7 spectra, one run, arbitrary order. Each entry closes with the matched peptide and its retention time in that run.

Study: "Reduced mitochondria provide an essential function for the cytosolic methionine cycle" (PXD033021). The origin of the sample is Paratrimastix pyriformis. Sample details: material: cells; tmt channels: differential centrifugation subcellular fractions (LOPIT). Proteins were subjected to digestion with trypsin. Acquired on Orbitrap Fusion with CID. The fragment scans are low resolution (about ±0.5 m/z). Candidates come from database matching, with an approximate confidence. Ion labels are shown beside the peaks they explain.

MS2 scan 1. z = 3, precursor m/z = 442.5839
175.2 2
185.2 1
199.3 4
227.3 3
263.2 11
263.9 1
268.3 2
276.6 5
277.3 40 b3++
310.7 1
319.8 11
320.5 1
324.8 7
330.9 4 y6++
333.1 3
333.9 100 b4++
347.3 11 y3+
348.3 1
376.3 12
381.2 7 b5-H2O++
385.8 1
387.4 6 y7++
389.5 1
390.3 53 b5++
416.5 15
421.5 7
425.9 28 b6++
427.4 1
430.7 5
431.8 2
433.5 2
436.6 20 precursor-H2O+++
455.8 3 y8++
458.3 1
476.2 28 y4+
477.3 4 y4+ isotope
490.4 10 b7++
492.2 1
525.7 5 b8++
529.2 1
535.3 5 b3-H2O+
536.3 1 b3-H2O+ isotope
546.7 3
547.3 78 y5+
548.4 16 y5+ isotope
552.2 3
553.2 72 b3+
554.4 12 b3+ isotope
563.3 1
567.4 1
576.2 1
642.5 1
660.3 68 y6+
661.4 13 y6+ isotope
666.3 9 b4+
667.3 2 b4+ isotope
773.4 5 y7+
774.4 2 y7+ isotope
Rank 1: (tmt)-ADHLLAEATR
Estimated confidence: confident, 99%
Lower-ranked matches: none
RT: 66.0 min

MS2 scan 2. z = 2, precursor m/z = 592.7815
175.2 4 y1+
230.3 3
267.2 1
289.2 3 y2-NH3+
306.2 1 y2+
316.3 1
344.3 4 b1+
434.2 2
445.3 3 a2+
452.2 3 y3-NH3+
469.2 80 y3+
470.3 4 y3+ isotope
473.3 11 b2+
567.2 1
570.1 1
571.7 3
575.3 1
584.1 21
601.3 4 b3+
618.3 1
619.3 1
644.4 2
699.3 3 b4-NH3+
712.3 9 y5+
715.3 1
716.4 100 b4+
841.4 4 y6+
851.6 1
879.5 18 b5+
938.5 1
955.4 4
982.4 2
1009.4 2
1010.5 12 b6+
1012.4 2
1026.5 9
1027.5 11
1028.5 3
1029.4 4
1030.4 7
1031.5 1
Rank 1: (tmt)-NEQDYMR
Estimated confidence: confident, 99%
Lower-ranked matches: none
RT: 46.9 min

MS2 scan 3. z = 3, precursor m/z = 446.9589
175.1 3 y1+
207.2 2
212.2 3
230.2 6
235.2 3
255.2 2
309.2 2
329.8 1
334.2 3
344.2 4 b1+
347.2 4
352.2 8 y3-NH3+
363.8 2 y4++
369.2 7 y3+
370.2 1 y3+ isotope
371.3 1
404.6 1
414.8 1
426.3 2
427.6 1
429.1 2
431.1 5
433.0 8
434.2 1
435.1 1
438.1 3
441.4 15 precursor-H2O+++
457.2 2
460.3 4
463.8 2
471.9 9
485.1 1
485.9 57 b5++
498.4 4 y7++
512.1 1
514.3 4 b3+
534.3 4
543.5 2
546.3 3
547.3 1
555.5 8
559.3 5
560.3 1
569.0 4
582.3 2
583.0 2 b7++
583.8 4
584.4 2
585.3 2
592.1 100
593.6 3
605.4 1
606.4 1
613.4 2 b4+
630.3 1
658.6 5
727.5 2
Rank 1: (tmt)-NLGVK(tmt)PPR
Estimated confidence: confident, 99%
Lower-ranked matches: none
RT: 56.1 min

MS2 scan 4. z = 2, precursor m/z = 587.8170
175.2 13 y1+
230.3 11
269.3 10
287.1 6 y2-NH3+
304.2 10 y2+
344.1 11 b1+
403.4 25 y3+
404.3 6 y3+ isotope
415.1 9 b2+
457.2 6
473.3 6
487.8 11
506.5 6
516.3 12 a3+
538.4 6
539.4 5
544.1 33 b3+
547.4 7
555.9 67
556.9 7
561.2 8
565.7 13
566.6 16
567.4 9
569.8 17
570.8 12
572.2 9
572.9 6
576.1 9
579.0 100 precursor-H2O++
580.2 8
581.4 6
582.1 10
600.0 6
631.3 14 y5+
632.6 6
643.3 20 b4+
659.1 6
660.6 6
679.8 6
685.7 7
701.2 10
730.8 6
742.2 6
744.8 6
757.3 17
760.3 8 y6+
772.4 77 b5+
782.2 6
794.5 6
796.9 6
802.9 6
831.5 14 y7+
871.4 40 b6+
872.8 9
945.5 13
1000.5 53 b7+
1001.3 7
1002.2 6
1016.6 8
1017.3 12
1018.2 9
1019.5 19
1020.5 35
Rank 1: (tmt)-NAEVEVER
Estimated confidence: confident, 99%
Lower-ranked matches: none
RT: 47.7 min

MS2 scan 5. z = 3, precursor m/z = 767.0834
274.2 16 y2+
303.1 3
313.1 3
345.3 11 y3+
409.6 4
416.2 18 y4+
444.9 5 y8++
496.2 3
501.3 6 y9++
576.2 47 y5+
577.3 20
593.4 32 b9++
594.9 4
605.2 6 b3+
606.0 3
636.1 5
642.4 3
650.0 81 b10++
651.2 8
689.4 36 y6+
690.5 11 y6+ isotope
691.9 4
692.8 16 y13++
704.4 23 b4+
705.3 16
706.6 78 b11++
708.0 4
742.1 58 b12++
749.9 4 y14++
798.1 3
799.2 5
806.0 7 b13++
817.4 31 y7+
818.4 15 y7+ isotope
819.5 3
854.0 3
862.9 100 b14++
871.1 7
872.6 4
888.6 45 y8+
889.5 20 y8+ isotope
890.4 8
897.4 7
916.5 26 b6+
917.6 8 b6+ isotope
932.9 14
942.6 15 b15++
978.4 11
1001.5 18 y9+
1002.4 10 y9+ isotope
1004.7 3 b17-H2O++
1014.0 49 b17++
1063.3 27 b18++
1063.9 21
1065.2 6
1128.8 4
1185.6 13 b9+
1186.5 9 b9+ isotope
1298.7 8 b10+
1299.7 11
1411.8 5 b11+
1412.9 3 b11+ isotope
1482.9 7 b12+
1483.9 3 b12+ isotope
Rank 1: (tmt)-LFDVPDPDGLLAQIC(cam)AAVR
Estimated confidence: confident, 99%
Lower-ranked matches: none
RT: 183.9 min

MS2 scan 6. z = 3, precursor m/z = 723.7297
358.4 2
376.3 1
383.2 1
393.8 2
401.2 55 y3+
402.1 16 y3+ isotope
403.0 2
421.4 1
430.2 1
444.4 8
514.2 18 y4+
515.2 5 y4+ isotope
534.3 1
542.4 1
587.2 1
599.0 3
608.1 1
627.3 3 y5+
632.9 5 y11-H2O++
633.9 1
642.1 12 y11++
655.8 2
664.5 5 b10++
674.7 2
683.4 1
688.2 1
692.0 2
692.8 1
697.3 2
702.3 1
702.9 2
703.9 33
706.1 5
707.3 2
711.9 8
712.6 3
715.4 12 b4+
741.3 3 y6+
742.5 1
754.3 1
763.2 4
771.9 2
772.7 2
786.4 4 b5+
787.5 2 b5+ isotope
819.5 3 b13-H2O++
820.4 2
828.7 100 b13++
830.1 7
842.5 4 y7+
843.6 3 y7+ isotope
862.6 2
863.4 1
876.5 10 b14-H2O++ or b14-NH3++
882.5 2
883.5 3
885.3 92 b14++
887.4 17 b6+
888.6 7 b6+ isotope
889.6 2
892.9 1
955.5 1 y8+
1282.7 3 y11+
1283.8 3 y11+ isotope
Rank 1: (tmt)-TQQQATPTELTNLLPER
Estimated confidence: confident, 99%
Lower-ranked matches: none
RT: 110.6 min

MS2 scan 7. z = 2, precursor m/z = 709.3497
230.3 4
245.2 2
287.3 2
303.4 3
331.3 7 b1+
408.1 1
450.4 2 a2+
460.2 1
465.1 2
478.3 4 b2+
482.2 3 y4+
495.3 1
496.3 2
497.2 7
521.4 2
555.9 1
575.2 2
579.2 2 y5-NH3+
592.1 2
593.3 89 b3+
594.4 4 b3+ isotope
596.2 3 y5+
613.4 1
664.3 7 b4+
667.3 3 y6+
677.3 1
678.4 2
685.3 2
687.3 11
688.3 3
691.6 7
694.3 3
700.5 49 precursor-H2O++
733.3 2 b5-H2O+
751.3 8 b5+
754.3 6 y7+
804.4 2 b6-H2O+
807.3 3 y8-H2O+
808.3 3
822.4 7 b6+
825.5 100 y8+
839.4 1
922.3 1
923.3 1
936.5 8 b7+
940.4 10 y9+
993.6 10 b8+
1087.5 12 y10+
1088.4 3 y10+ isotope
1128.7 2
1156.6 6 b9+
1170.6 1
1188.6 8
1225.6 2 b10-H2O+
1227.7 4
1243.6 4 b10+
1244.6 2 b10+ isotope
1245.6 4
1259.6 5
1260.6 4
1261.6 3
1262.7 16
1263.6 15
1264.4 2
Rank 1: (tmt)-TFDASANGYSR
Estimated confidence: confident, 99%
Lower-ranked matches: none
RT: 62.9 min